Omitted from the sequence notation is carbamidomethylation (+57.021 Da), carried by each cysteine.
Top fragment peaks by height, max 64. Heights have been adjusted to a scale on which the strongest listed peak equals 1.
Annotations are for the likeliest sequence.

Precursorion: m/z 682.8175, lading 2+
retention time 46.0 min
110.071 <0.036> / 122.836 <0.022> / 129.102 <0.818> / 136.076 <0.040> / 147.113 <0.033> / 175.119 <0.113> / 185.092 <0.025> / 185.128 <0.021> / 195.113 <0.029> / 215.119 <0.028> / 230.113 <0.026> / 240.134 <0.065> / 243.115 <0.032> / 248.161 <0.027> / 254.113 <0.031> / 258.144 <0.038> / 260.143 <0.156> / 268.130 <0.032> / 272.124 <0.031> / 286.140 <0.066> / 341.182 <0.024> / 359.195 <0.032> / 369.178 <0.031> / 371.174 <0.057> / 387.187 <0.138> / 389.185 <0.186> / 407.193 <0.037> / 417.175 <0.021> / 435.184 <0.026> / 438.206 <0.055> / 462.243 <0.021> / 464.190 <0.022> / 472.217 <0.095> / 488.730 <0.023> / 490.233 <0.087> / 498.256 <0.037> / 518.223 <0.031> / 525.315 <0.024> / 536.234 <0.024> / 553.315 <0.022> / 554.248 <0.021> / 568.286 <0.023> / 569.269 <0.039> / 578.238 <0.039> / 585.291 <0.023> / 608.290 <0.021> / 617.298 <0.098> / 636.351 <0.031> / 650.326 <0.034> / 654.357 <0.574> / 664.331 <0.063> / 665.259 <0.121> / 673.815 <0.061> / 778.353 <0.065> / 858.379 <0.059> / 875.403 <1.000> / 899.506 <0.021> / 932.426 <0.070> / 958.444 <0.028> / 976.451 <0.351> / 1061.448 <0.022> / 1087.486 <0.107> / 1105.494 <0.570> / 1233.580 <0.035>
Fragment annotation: 175.12 [y(1)], 464.19 [y(3)], 578.24 [y(4)], 778.35 [y(6)], 875.40 [y(7)], 438.21 [y(7)++], 976.45 [y(8)], 488.73 [y(8)++], 1105.49 [y(9)], 1233.58 [y(10)], 617.30 [y(10)++], 260.14 [b(2)], 389.19 [b(3)], 490.23 [b(4)], 858.38 [y(7)-NH3], 958.44 [y(8)-H2O], 1087.49 [y(9)-H2O], 608.29 [y(10)-H2O++], 243.12 [b(2)-NH3], 371.17 [b(3)-H2O], 472.22 [b(4)-H2O], 569.27 [b(5)-H2O], 673.82 [p-H2O++], 240.13 [int(KE-H2O)], 258.14 [int(KE)], 341.18 [int(KET-H2O)], 359.20 [int(KET)]
Best candidate: MKETPLSNCER
Match confidence: very strong, 99%
Mods: only the fixed ones | Theoretical neutral mass: 1363.6224 Da | Precursor mass error: -1.4 ppm | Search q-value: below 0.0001

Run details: organism=Mus musculus. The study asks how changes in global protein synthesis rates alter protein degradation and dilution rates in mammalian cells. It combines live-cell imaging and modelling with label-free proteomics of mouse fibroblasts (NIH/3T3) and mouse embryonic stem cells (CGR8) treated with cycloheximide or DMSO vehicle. Protein digestion was performed with trypsin. These are HCD spectra acquired on Orbitrap Exploris 480.